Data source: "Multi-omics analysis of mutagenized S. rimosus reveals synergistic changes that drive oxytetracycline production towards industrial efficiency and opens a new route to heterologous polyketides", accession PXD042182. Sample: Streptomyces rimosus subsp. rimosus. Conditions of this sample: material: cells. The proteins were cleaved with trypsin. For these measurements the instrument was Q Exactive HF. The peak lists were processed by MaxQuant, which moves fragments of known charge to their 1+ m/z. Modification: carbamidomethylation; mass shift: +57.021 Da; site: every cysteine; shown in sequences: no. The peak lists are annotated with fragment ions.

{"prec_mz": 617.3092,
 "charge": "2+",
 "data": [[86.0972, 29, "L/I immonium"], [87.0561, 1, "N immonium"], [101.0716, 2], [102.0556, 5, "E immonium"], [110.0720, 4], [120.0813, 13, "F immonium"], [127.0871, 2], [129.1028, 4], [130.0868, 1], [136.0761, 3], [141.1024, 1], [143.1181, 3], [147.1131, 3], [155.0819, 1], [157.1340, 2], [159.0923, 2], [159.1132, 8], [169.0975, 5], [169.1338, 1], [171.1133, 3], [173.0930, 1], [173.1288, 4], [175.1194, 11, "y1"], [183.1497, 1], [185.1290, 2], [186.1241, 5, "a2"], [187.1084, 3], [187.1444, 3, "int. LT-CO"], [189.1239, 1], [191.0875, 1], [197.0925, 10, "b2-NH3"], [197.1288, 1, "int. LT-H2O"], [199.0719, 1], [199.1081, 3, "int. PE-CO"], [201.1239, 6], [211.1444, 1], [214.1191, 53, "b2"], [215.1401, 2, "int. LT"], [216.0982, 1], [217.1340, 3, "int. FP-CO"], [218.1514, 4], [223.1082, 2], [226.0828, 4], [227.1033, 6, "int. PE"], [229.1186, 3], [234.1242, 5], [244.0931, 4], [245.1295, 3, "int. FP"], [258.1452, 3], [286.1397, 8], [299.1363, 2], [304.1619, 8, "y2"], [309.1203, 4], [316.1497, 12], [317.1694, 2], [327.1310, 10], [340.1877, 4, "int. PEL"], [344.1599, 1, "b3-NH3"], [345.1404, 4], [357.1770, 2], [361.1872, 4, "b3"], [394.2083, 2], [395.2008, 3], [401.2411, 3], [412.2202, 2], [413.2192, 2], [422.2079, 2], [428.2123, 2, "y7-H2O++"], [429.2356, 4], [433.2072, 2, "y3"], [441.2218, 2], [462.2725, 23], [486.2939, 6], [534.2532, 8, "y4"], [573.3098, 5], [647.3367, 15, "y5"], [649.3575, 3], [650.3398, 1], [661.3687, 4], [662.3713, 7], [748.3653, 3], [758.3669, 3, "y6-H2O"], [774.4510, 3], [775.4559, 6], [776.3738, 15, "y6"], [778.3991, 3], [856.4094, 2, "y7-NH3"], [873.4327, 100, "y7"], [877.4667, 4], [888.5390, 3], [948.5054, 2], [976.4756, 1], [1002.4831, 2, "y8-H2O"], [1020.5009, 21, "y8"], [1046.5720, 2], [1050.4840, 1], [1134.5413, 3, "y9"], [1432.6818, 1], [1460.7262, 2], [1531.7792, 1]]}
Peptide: VNFPELTEER
Probability: 99%
Modified residues: none
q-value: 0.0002
Measured neutral mass: 1232.604 Da
Residues the ladder does not order: none